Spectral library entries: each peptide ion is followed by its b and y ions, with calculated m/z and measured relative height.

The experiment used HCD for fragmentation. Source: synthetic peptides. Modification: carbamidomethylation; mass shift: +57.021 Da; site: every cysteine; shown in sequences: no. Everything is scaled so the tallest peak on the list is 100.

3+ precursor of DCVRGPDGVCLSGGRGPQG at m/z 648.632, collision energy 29
276.065 7 b2
301.151 4 y3
358.172 6 y4
358.178 6 y8^2
429.182 7 b8^2
478.716 7 b9^2
494.735 6 y10^2
531.234 6 b4
558.732 10 b10^2
571.295 10 y6
615.274 2 b11^2
628.316 50 y7
658.790 2 b12^2
715.348 100 y8
785.381 4 y16^2
793.862 4 b15^2
800.336 11 b7
822.372 2 b16^2
828.432 35 y9
834.915 4 y17^2
857.357 25 b8
956.425 41 b9
988.463 19 y10
1116.456 14 b10

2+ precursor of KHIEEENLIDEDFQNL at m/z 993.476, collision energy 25
132.102 4 y1
246.145 32 y2
266.161 10 b2
374.203 38 y3
379.245 17 b3
497.254 6 b8^2
508.288 12 b4
521.272 16 y4
553.796 3 b9^2
611.309 8 b10^2
636.299 6 y5
637.330 11 b5
675.830 7 b11^2
733.344 52 b12^2
765.341 8 y6
766.373 21 b6
806.878 38 b13^2
870.907 99 b14^2
880.368 32 y7
927.929 85 b15^2
1106.584 100 b9
1220.579 3 y10
1221.611 23 b10
1350.654 14 b11
1465.681 11 b12
1612.749 4 b13

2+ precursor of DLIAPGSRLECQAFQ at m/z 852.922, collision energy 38
147.076 71 y1
229.118 100 b2
294.145 33 y2
342.202 38 b3
365.182 2 y3
413.239 5 b4
493.241 1 y4
810.447 6 b8
1052.573 5 b10
1138.531 2 y9
1195.552 4 y10
1212.604 2 b11
1292.605 47 y11
1340.663 4 b12
1363.642 14 y12
1411.700 3 b13
1476.726 1 y13

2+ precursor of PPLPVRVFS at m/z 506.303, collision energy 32
106.050 6 y1
195.113 6 b2
253.118 1 y2
308.197 8 b3
330.713 1 b6^2
352.708 18 y6^2
380.247 1 b7^2
405.250 1 b4
409.250 2 y7^2
453.782 3 b8^2
457.777 10 y8^2
508.288 2 y4
607.356 3 y5
704.409 100 y6
759.488 1 b7
817.493 21 y7
914.546 56 y8

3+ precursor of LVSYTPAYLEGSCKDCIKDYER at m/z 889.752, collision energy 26
175.119 10 y1
213.160 47 b2
300.192 12 b3
467.225 11 y3
564.303 12 b5
886.901 8 y14^2
968.432 7 y15^2
983.461 7 y7
1052.477 100 y17^2
1103.001 24 y18^2
1184.533 10 y19^2
1228.049 70 y20^2

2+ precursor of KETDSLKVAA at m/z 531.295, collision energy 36
161.092 51 y2
258.145 19 b2
260.160 10 y3
359.193 9 b3
388.255 20 y4
401.719 3 b7^2
451.253 27 b8^2
474.219 23 b4
486.772 15 b9^2
501.340 3 y5
561.251 13 b5
588.372 5 y6
674.336 100 b6
703.398 4 y7
802.430 56 b7
804.446 11 y8
901.499 8 b8
933.489 9 y9

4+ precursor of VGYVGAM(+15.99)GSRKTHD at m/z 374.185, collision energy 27
134.045 2 y1
157.097 8 b2
271.104 12 y2
316.484 3 y8^3
320.160 13 b3
340.163 4 y9^3
359.170 4 y10^3
372.151 4 y3
372.193 1 y6^2
392.193 7 y11^3
400.704 40 y7^2
419.229 5 b4
474.222 45 y8^2
476.250 9 b5
497.742 4 b10^2
500.246 2 y4
509.740 16 y9^2
538.251 100 y10^2
547.287 5 b6
587.785 56 y11^2
743.379 1 y6
800.401 5 y7

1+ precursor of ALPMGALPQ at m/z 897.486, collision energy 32
147.076 26 y1
244.129 99 y2
282.181 8 b3
357.213 18 y3
470.243 58 b5
541.280 100 b6
654.364 25 b7

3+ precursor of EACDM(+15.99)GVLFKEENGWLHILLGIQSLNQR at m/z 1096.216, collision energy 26
175.119 15 y1
361.118 5 b3
417.220 9 y3
476.145 8 b4
530.305 5 y4
617.337 19 y5
696.410 39 y12^2
745.395 29 y6
752.952 10 y13^2
779.270 15 b7
858.479 24 y7
892.354 10 b8
915.501 100 y8
931.523 8 y16^2
1016.948 44 b17^2
1028.585 55 y9
1073.490 30 b18^2
1124.614 14 y19^2
1130.032 23 b19^2
1141.669 80 y10
1186.574 20 b20^2
1198.148 14 y20^2
1254.753 44 y11
1271.627 9 b22^2
1332.735 9 y23^2
1391.812 18 y12
1895.830 8 b16

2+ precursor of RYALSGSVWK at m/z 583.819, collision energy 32
147.113 61 y1
320.172 3 b2
333.192 59 y2
368.193 4 b7^2
504.293 5 b4
510.767 8 b9^2
519.293 12 y4
591.325 3 b5
648.346 6 b6
663.346 3 y6
735.378 32 b7
776.430 2 y7
834.447 100 b8
847.467 3 y8
1010.531 4 y9
1020.526 38 b9

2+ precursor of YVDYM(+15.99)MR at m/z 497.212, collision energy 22
175.119 1 y1
263.139 26 b2
306.159 1 y2
366.146 1 y5^2
378.166 4 b3
415.680 2 y6^2
453.195 2 y3
616.258 9 y4
731.285 100 y5
830.354 12 y6

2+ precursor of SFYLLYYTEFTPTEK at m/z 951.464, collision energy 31
147.113 4 y1
235.108 37 b2
276.155 6 y2
377.203 5 y3
398.171 93 b3
474.256 100 y4
511.255 34 b4
558.266 1 y9^2
575.304 26 y5
624.339 11 b5
722.372 14 y6
787.403 4 b6
851.415 11 y7
952.462 27 y8
1115.526 34 y9
1278.589 40 y10
1391.673 17 y11
1504.757 6 y12
1667.820 1 y13

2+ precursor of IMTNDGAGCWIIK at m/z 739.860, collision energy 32
147.113 96 y1
245.132 84 b2
260.197 67 y2
346.180 16 b3
373.281 25 y3
559.360 29 y4
683.318 12 y12^2
719.391 20 y5
776.412 99 y6
847.449 28 y7
904.471 99 y8
1019.498 71 y9
1133.541 52 y10
1234.589 100 y11
1365.629 19 y12

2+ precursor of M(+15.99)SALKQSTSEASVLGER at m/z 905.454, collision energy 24
175.119 11 y1
235.075 34 b2
306.112 33 b3
361.183 20 y3
419.196 44 b4
474.267 22 y4
547.291 9 b5
660.367 21 y6
675.349 37 b6
696.360 39 y13^2
731.405 19 y7
752.902 24 y14^2
762.381 11 b7
788.420 28 y15^2
860.447 18 y8
863.429 8 b8
947.479 24 y9
1048.527 25 y10
1079.504 12 b10
1135.559 85 y11
1150.541 13 b11
1263.618 100 y12
1391.713 42 y13
1504.797 12 y14